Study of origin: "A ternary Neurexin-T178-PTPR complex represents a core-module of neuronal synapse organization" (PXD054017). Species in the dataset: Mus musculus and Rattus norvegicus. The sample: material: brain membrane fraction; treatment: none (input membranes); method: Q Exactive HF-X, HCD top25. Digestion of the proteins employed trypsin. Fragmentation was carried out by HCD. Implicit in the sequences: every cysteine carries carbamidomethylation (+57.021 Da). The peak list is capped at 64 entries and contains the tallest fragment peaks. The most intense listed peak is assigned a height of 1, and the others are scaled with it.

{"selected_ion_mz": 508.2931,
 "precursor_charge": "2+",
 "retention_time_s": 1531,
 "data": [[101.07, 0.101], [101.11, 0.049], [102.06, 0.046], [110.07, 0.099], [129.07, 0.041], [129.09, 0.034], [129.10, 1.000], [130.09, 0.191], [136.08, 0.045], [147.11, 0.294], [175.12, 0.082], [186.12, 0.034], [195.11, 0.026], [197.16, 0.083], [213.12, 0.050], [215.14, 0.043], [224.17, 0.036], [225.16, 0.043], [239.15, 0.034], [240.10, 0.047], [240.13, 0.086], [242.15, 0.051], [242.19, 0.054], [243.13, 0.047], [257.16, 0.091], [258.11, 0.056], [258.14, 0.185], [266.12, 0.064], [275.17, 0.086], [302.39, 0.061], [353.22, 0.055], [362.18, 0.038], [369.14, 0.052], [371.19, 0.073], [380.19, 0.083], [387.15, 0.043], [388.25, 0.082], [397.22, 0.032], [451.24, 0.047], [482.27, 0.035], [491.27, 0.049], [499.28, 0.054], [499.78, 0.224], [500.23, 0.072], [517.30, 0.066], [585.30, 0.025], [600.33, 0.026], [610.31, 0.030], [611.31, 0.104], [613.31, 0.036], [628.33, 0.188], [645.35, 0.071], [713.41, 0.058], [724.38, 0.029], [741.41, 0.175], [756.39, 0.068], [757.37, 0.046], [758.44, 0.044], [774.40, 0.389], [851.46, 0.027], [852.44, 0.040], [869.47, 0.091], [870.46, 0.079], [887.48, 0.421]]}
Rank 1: KLEQELQK
Posterior probability: 0.99
Modified residues: none
Matched intensity: 82%
Labelled peaks: 101.07 immonium Q | 101.11 a1 | 102.06 immonium E | 129.10 y1-H2O | 130.09 y1-NH3 | 147.11 y1 | 215.14 internal LE-CO | 224.17 b2-H2O | 225.16 b2-NH3 | 240.10 internal EQ-H2O | 242.15 internal LQ | 242.19 b2 | 243.13 internal LE | 257.16 y2-H2O | 258.11 internal EQ | 258.14 y2-NH3 | 275.17 y2 | 353.22 b3-H2O | 369.14 internal EQE-H2O | 371.19 internal LEQ | 387.15 internal EQE | 388.25 y3 | 482.27 b4-NH3 | 499.28 b4 | 499.78 p-NH3++ | 500.23 internal LEQE | 517.30 y4 | 600.33 a5 | 610.31 b5-H2O | 611.31 b5-NH3 | 628.33 b5 | 645.35 y5 | 713.41 a6 | 724.38 b6-NH3 | 741.41 b6 | 756.39 y6-H2O | 757.37 y6-NH3 | 774.40 y6 | 851.46 b7-H2O | 852.44 b7-NH3 | 869.47 b7 | 870.46 y7-NH3 | 887.48 y7